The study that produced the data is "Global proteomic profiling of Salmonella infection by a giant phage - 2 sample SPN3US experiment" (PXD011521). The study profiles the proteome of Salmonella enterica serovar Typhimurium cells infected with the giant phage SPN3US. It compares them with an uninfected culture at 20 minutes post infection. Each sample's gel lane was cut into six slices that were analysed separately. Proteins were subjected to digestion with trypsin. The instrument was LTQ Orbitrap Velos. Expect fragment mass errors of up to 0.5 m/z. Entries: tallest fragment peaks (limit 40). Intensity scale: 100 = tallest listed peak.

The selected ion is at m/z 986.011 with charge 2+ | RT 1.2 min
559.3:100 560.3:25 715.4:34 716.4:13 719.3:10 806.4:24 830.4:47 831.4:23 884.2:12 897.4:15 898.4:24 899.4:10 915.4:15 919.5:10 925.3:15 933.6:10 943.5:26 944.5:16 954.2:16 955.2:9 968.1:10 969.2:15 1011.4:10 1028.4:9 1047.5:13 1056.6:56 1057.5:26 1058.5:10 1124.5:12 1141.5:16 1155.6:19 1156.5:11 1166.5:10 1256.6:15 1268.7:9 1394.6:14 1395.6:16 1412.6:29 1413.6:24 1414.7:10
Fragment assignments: {"y5": 559.3, "y7 +GV": 715.4, "y8 +D": 830.4, "y9 +I": 943.5, "y10 +L": 1056.6, "y11 +V": 1155.6, "y12 +L": 1268.7, "y17++": 884.2, "b9": 915.4, "b10 +L": 1028.4, "b11 +I": 1141.5, "b12 +D": 1256.6, "b14 +GV": 1412.6, "b9-H2O": 897.4, "b9-NH3": 898.4, "b10-NH3": 1011.4, "b11-NH3": 1124.5, "b14-H2O": 1394.6, "b14-NH3": 1395.6, "y5 isotope": 560.3, "y7 isotope": 716.4, "y8 isotope": 831.4, "b9-NH3 isotope": 899.4, "y9 isotope": 944.5, "y10 isotope": 1057.5, "y11 isotope": 1156.5, "b14 isotope": 1413.6}
Call: GM(ox)GPENTLVLIDGVPVTSR (fairly confident, 90%)
Mods: oxidation on M2
Calculated monoisotopic mass: 1970.0143 Da
Explained intensity: 79%
Bonds covered: 8 of 18
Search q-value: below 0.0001
Residues the ladder does not order: G1-M2, G3-T7, G13-V14, P15-R19